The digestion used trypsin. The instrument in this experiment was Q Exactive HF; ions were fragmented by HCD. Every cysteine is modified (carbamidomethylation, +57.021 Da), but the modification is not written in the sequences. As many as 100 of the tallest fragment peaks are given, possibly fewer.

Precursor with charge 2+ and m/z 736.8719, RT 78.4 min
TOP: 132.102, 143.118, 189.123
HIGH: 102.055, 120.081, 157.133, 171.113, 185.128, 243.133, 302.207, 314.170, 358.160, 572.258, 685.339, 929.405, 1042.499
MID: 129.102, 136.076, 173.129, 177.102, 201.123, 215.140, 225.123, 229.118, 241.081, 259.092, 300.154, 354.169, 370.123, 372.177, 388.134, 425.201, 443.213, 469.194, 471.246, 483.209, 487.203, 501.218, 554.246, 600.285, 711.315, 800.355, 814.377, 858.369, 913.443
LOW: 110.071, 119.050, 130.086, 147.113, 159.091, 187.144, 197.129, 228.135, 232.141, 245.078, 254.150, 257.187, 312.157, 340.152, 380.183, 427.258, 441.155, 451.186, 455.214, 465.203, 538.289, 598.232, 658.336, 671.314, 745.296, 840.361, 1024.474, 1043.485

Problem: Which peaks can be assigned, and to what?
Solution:
| m/z | ion |
|---|---|
| 102.055 | E immonium |
| 132.102 | y1 |
| 157.133 | a2 |
| 171.113 | y2-H2O |
| 185.128 | b2 |
| 189.123 | y2 |
| 201.123 | int. DL-CO |
| 215.140 | int. LE-CO |
| 225.123 | int. LE-H2O |
| 229.118 | int. DL |
| 241.081 | int. EE-H2O |
| 243.133 | int. LE |
| 245.078 | int. ED |
| 259.092 | int. EE |
| 300.154 | int. ELG |
| 302.207 | y3 |
| 314.170 | b3 |
| 340.152 | int. LED-H2O |
| 358.160 | int. LED |
| 370.123 | int. EEE-H2O |
| 372.177 | int. LEE |
| 388.134 | int. EEE |
| 425.201 | b4-H2O |
| 443.213 | b4 |
| 471.246 | int. LEDL |
| 487.203 | int. ELED |
| 501.218 | int. LEEE |
| 554.246 | b5-H2O |
| 572.258 | b5 |
| 685.339 | b6 |
| 814.377 | b7 |
| 929.405 | b8 |
| 1024.474 | b9-H2O |
| 1042.499 | b9 |

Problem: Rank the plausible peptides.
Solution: ALEEELEDLELGL [confident, 99%]

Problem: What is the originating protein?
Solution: Partner of Y14 and mago (PYM1, Q9BRP8), residues 192 to 204.

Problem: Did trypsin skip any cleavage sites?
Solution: No site was missed.